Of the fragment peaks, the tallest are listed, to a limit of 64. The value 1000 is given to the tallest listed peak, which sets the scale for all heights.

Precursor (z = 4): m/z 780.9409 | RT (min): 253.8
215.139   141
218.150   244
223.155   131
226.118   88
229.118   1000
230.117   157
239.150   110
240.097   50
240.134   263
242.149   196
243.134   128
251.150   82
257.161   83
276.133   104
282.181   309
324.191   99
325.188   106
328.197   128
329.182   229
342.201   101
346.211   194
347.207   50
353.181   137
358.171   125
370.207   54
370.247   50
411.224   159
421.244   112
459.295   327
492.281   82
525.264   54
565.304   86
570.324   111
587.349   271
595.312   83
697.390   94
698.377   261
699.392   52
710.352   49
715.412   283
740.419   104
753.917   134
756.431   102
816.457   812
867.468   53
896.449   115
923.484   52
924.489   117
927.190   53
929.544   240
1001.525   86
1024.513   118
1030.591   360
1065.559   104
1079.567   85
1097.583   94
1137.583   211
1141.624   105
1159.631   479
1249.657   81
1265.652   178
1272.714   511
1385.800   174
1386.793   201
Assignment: EVLPALENNKEQIQKIIETLTQQLQAK picked at isotope +1 (85%)
Chemical formula: C137H235N37O45; Intensity explained: 70%; Backbone bonds with an ion: 13 of 26; From protein: Prefoldin subunit 2 (PFDN2, Q9UHV9); Position in protein: 85-111; Neutral mass: 3119.734 Da (M+1 peak); Order not shown by the fragments: E1-V2, P4-K15, A26-K27
Identified fragments: 215.139 internal TL, 218.150 y2, 229.118 b2, 242.149 internal QI, 243.134 internal LE, 257.161 internal QK, 282.181 internal LPA, 324.191 b3-H2O, 328.197 y3-H2O, 329.182 y3-NH3, 342.201 b3, 346.211 y3, 358.171 internal TQQ, 370.207 internal QIQ, 370.247 internal IQK, 411.224 internal PALE, 421.244 b4-H2O, 459.295 y4, 492.281 b5-H2O, 525.264 internal PALEN, 570.324 y5-NH3, 587.349 y5, 697.390 b18^3, 698.377 y6-NH3, 715.412 y6, 816.457 y7, 929.544 y8, 1030.591 y9, 1141.624 y10-H2O, 1159.631 y10, 1272.714 y11, 1385.800 y12, 1386.793 y12 isotope

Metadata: Species of origin: Homo sapiens. Conditions of this sample: material: colon mucosa biopsy; clinical group: rheumatoid arthritis, gastrointestinal healthy; method: label-free LC-MS/MS, Q Exactive Plus, positive DDA. Cleavage enzyme: trypsin. The peptide ions were fragmented by HCD.